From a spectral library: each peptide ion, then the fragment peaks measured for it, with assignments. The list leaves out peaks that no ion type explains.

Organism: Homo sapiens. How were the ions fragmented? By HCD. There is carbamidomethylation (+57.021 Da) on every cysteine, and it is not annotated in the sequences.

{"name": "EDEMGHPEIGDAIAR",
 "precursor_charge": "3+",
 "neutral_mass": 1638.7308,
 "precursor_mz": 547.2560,
 "peaks": {"110.072": [17.1, "immonium H"],"167.094": [10.6, "internal GH-CO"],"175.120": [16.1, "y1"],"195.089": [33.4, "internal GH"],"217.083": [8.0, "a2"],"227.068": [25.3, "b2-H2O"],"227.103": [9.1, "internal PE"],"245.079": [7.0, "b2"],"246.158": [16.5, "y2"],"326.131": [15.0, "internal MGH"],"356.112": [23.0, "b3-H2O"],"359.243": [14.8, "y3"],"421.186": [7.0, "internal GHPE"],"430.281": [34.4, "y4"],"471.260": [17.4, "y9++"],"545.309": [17.1, "y5"],"568.302": [18.8, "y11++"],"602.330": [51.0, "y6"],"633.821": [21.4, "y12++"],"681.235": [10.2, "b6-H2O"],"689.339": [14.0, "y13-H2O++"],"698.343": [11.0, "y13++"],"715.415": [19.0, "y7"],"755.858": [6.5, "y14++"],"756.360": [6.9, "y14++ isotope"],"844.459": [6.6, "y8"],"907.331": [22.1, "b8-H2O"],"941.513": [100.0, "y9"]}}
Certainty: secure, 99%

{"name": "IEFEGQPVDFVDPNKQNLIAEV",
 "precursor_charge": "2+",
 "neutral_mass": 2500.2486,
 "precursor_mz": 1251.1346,
 "peaks": {"201.088": [8.9, "internal AE"],"215.139": [7.4, "a2"],"229.119": [11.3, "y2-H2O"],"243.134": [32.0, "b2"],"277.118": [23.3, "internal EF"],"297.119": [8.8, "internal EGQ-H2O"],"312.156": [10.6, "internal PVD"],"315.130": [11.1, "internal EGQ"],"334.140": [10.8, "internal FEG"],"390.203": [21.8, "b3"],"462.198": [29.7, "internal FEGQ"],"491.251": [8.8, "a4"],"519.245": [26.9, "b4"],"558.295": [11.7, "internal PVDFV"],"576.265": [10.0, "b5"],"673.320": [38.4, "internal PVDFVD"],"676.330": [12.5, "a6"],"686.313": [10.5, "b6-H2O"],"687.298": [8.8, "b6-NH3"],"695.384": [17.7, "internal PNKQNL"],"704.325": [74.7, "b6"],"801.380": [7.8, "b7"],"900.448": [15.1, "b8"],"914.535": [7.3, "y8"],"979.467": [7.7, "b17++"],"979.968": [15.8, "b17++ isotope"],"1015.472": [11.2, "b9"],"1036.010": [14.0, "b18++"],"1036.512": [22.8, "b18++ isotope"],"1125.628": [52.1, "y10"],"1240.655": [30.3, "y11"],"1261.609": [12.5, "b11"],"1339.718": [14.9, "y12"],"1376.635": [15.5, "b12"],"1486.790": [14.8, "y13"],"1601.819": [26.6, "y14"],"1797.939": [80.7, "y16"],"1798.942": [100.0, "y16 isotope"]}}
Certainty: secure, 99%

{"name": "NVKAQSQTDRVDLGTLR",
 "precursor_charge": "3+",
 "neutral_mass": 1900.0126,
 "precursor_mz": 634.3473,
 "peaks": {"101.071": [7.5, "immonium Q"],"158.092": [4.3, "y1-NH3"],"175.119": [26.1, "y1"],"186.124": [100.0, "a2"],"214.119": [13.6, "b2"],"465.281": [23.2, "y8++"],"559.357": [51.9, "y5"],"563.308": [25.5, "y15+++"],"674.388": [5.5, "y6"],"680.863": [22.9, "y12++"],"735.888": [4.2, "y13-H2O++"],"736.380": [14.5, "y13-NH3++"],"744.894": [25.2, "y13++"],"771.905": [4.2, "y14-NH3++"],"780.412": [82.9, "y14++"],"780.914": [99.0, "y14++ isotope"],"835.943": [4.5, "y15-NH3++"],"836.451": [7.5, "y15-NH3++ isotope"],"844.458": [63.6, "y15++"]}}
Certainty: secure, 99%

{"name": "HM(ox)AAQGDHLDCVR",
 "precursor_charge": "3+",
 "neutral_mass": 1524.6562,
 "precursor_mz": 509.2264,
 "peaks": {"175.119": [10.8, "y1"],"221.103": [9.9, "b2-CH4SO"],"285.101": [7.7, "b2"],"400.198": [17.3, "y6++"],"427.177": [4.1, "b4"],"432.674": [16.4, "b8++"],"434.217": [12.3, "y3"],"487.893": [100.0, "precursor-CH4SO+++"],"503.222": [7.2, "precursor-H2O+++"],"503.556": [12.3, "precursor-NH3+++"],"541.246": [4.2, "y9-H2O++"],"541.741": [7.4, "y9-NH3++"],"546.731": [3.2, "b10++"],"549.245": [32.0, "y4"],"585.770": [10.7, "y10++"],"621.288": [35.7, "y11++"],"626.745": [3.0, "b11++"],"662.329": [30.2, "y5"],"662.806": [24.9, "y12-CH4SO++"],"694.806": [15.7, "y12++"],"727.282": [13.6, "b7"],"799.389": [8.7, "y6"],"971.439": [13.5, "y8"],"1099.500": [4.1, "y9"]}}
Certainty: secure, 99%

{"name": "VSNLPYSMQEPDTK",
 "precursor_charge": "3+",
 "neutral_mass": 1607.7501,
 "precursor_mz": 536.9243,
 "peaks": {"129.102": [21.8, "y1-H2O"],"130.087": [7.8, "y1-NH3"],"136.076": [55.5, "immonium Y"],"147.113": [14.8, "y1"],"159.113": [15.1, "a2"],"187.108": [16.2, "b2"],"191.085": [11.2, "internal SM-CO"],"200.140": [16.5, "internal NL-CO"],"202.082": [18.6, "internal SN"],"213.087": [12.1, "internal PD"],"219.080": [9.6, "internal SM"],"228.134": [5.6, "internal NL"],"230.150": [16.1, "y2-H2O"],"233.129": [26.1, "internal PY-CO"],"248.161": [99.0, "y2"],"258.109": [9.2, "internal QE"],"260.106": [10.6, "internal MQ"],"261.124": [20.8, "internal PY"],"283.140": [14.2, "b3-H2O"],"301.151": [49.3, "b3"],"314.133": [7.5, "internal PDT"],"315.167": [16.2, "internal SNL"],"330.145": [14.8, "internal PYS-H2O"],"348.155": [14.9, "internal PYS"],"363.187": [9.0, "y3"],"386.240": [34.2, "a4"],"414.235": [41.2, "b4"],"442.230": [10.9, "y4-H2O"],"460.241": [100.0, "y4"],"483.295": [6.1, "a5"],"494.266": [7.1, "b5-NH3"],"511.289": [22.9, "b5"],"571.274": [36.9, "y5-H2O"],"589.283": [43.0, "y5"],"598.268": [12.5, "y10++"],"607.255": [12.4, "internal PYSMQ"],"674.352": [12.4, "b6"],"699.331": [22.4, "y6-H2O"],"700.318": [51.7, "y6-NH3"],"717.342": [55.6, "y6"],"736.299": [13.9, "internal PYSMQE"],"743.373": [18.4, "b7-H2O"],"761.387": [15.3, "b7"],"848.384": [21.9, "y7"],"918.393": [6.1, "y8-NH3"],"935.414": [34.3, "y8"],"1195.534": [5.6, "y10"]}}
Certainty: secure, 99%